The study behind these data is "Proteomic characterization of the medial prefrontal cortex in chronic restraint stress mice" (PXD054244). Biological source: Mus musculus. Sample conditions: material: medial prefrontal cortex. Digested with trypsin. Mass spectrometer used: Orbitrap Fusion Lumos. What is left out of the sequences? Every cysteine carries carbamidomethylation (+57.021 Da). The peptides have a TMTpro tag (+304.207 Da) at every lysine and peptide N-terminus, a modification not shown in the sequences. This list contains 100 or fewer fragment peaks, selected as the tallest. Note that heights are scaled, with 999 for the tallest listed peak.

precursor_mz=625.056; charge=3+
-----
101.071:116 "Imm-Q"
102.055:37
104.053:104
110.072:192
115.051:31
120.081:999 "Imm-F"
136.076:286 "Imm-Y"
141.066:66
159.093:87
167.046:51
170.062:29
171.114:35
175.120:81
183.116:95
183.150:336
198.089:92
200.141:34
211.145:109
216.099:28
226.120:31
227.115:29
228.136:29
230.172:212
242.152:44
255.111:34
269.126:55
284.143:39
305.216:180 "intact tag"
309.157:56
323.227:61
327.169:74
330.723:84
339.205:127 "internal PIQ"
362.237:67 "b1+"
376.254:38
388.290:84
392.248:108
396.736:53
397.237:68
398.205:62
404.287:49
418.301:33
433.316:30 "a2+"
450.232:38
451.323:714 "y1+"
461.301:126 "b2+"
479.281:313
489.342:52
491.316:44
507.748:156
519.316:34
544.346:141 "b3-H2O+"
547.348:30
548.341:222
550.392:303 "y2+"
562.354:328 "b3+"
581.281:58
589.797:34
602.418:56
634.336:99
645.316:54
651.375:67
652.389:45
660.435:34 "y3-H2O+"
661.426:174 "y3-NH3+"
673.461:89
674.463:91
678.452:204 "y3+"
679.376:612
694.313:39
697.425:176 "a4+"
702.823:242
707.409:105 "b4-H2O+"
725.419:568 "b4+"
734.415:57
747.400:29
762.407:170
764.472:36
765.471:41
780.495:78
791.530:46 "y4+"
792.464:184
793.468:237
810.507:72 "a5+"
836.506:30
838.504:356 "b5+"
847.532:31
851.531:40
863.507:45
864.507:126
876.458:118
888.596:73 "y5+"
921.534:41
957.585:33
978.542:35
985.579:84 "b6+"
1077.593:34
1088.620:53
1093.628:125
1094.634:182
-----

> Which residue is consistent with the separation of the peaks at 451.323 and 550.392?
For a gap of 99.069, the match is valine (V), with residue mass 99.068.

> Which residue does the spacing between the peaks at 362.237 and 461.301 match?
The separation is 99.064, consistent with valine (V) at residue mass 99.068.

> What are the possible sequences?
GVTYLFPIQVK
Estimated confidence: 99%

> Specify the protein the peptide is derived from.
ATP-dependent RNA helicase DDX50 (Ddx50, Q99MJ9), residues 153 to 163.

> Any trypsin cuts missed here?
Count: 0.

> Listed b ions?
b1, b2, b3, b4, b5 and b6.